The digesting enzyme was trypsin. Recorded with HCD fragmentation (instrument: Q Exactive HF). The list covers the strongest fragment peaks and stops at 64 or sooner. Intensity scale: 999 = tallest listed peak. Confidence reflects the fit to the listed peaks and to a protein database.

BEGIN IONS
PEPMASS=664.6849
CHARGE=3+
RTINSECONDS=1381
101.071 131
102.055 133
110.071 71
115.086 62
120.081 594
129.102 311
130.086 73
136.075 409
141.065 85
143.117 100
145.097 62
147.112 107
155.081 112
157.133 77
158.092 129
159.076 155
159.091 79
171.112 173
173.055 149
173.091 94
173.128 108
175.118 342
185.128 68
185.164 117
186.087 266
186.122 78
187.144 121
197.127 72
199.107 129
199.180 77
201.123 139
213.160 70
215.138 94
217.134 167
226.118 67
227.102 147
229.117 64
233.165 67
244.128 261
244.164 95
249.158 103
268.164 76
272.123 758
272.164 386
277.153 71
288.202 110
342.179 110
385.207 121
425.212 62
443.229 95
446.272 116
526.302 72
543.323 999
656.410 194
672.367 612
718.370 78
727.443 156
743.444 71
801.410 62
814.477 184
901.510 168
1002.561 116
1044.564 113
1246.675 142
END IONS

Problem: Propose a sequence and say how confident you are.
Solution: DGVIYTPPFTSSALPGITR
Match confidence: very high, 99%

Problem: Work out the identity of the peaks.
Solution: {"120.08": "Imm-F", "136.08": "Imm-Y", "141.07": "internal-SA-H2O", "143.12": "internal-GI-CO", "155.08": "internal-PG", "157.13": "internal-AL-CO", "158.09": "y1-NH3", "159.08": "internal-SA", "171.11": "internal-GI", "173.06": "b2", "175.12": "y1", "185.13": "internal-AL", "185.16": "internal-VI-CO", "186.12": "y3-H2O++", "187.14": "internal-IT-CO", "197.13": "internal-IT-H2O", "199.11": "internal-TP", "213.16": "internal-VI", "215.14": "internal-IT", "244.13": "a3", "249.16": "internal-IY-CO", "268.16": "internal-LPG", "272.12": "b3", "272.16": "y5++", "277.15": "internal-IY", "342.18": "internal-PPF", "385.21": "b4", "443.23": "internal-TPPF", "446.27": "y4", "526.30": "y5-NH3", "543.32": "y5", "656.41": "y6", "672.37": "y13++", "727.44": "y7", "814.48": "y8", "901.51": "y9", "1002.56": "y10", "1246.68": "y12"}

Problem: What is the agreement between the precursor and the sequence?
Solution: m/z (calc) = 664.6861; error = -1.8 ppm.